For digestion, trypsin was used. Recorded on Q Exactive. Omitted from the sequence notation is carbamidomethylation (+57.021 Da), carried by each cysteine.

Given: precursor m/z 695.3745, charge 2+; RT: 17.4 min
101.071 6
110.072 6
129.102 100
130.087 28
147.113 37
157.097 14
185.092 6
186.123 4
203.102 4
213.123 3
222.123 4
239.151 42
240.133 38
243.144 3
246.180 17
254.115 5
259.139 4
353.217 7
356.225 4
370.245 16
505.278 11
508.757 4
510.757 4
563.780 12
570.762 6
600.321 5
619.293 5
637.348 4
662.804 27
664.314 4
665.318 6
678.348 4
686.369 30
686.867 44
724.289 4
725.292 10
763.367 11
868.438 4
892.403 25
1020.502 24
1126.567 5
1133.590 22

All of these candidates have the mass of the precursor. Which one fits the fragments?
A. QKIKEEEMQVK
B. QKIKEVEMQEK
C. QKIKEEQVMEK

A
Totals of matched b and y ions: 10 for A, 7 for B and 7 for C.

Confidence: 99%
Fragment matches: 147.113 = y1 | 246.180 = y2 | 505.278 = y4 | 763.367 = y6 | 892.403 = y7 | 1020.502 = y8 | 510.757 = y8^2+ | 1133.590 = y9 | 370.245 = b3 | 508.757 = b8^2+ | 129.102 = y1-18 | 130.087 = y1-17 | 239.151 = b2-18 | 240.133 = b2-17 | 353.217 = b3-17 | 868.438 = b7-17 | 1126.567 = b9-18 | 563.780 = b9-18^2+ | 101.071 = a1 | 686.369 = p-18^2+ | 686.867 = p-17^2+